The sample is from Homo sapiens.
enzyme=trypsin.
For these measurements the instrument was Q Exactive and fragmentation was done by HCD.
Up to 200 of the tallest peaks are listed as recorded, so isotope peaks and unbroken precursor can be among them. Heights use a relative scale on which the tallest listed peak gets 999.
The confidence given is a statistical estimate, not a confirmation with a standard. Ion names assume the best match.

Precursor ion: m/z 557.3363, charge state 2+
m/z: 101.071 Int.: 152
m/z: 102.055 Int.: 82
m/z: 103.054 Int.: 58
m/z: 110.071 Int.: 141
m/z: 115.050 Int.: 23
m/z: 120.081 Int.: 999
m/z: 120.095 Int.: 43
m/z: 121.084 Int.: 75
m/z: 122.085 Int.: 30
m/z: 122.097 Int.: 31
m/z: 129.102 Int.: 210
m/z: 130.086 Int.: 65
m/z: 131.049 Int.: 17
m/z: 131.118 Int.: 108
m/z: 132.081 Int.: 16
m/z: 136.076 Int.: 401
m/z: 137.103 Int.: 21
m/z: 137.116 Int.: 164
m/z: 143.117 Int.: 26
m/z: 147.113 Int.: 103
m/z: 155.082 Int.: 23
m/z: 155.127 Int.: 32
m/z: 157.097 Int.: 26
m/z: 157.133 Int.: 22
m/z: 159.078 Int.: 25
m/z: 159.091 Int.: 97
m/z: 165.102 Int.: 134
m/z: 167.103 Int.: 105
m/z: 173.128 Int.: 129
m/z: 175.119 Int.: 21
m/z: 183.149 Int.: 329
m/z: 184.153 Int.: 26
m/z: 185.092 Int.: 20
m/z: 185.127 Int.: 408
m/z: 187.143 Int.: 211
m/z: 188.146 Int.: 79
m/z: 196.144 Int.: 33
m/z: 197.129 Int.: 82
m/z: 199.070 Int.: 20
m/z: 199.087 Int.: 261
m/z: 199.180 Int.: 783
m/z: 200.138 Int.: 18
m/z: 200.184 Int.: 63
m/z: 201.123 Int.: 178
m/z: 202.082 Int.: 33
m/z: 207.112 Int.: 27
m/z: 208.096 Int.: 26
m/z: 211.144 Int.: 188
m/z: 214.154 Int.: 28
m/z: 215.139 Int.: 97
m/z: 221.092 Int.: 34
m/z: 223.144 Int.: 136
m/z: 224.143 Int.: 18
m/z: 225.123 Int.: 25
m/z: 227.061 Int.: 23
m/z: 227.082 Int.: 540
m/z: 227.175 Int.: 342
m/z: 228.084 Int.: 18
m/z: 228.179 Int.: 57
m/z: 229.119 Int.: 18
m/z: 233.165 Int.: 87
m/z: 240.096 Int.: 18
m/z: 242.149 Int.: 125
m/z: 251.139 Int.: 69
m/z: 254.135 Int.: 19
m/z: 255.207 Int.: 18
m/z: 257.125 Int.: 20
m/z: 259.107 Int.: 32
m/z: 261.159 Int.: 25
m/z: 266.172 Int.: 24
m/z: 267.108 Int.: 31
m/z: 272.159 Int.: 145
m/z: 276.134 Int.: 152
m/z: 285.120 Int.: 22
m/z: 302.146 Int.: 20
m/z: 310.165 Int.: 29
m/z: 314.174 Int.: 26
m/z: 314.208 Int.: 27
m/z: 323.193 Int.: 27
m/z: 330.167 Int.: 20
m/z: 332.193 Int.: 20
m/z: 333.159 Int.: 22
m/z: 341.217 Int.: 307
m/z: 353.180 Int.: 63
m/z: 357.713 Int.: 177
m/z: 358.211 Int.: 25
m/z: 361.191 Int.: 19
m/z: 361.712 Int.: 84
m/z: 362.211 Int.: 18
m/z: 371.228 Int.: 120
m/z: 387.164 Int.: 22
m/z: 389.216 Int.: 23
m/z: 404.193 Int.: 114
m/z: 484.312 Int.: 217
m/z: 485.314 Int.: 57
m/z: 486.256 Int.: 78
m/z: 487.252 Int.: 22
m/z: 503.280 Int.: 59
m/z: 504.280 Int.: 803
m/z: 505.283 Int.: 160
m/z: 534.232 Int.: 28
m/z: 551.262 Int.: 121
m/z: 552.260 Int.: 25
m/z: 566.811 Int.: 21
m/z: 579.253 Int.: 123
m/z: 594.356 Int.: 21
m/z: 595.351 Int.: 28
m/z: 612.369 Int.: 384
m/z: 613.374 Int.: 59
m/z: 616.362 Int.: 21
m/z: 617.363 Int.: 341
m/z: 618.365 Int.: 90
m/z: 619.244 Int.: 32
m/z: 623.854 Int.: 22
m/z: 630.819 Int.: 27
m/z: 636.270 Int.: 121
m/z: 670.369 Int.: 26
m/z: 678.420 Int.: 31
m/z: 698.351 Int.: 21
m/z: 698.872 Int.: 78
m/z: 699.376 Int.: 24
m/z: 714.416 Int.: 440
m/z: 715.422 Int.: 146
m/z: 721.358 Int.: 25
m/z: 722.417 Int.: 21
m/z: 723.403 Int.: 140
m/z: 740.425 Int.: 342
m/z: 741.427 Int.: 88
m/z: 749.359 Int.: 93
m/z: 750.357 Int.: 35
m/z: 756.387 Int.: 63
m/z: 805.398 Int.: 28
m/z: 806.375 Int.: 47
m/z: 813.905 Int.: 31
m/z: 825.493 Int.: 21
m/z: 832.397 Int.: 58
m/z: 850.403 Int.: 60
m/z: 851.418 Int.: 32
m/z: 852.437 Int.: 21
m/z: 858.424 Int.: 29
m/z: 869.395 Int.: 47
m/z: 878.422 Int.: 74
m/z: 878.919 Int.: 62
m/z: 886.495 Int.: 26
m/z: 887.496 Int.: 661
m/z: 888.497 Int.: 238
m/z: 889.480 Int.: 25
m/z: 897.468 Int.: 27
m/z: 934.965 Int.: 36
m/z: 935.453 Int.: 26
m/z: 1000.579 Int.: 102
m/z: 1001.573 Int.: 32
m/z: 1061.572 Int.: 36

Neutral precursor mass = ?
A neutral mass of 1112.658 Da follows from (m/z − 1.00728) × 2.

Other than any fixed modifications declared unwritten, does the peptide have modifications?
Yes. On the peptide: a heavy SILAC label on R9.

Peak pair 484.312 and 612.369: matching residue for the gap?
Here the gap is 128.057, a match for glutamine (Q) with its residue mass of 128.059.

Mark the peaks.
185.127 = y1, 272.159 = y2, 371.228 = y3, 484.312 = y4, 612.369 = y5, 740.425 = y6, 887.496 = y7, 1000.579 = y8, 227.175 = b2, 594.356 = y5-H2O, 722.417 = y6-H2O, 723.403 = y6-NH3, 361.712 = y6-H2O 2+, 825.493 = b7-NH3, 199.180 = a2, 341.217 = internal-QLV, 389.216 = internal-LFQ, 404.193 = internal-FQQ, 101.071 = Q immonium, 120.081 = F immonium, 121.084 = F immonium iso1, 200.184 = a2 iso1, 228.179 = b2 iso1, 362.211 = y6-H2O 2+ iso1, 485.314 = y4 iso1, 613.374 = y5 iso1, 741.427 = y6 iso1, 888.497 = y7 iso1

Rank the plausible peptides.
LLFQQLVSR(+10.01), 99%

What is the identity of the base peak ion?
That peak, m/z 120.081, is F immonium: the immonium ion of phenylalanine.

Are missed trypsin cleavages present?
It has none.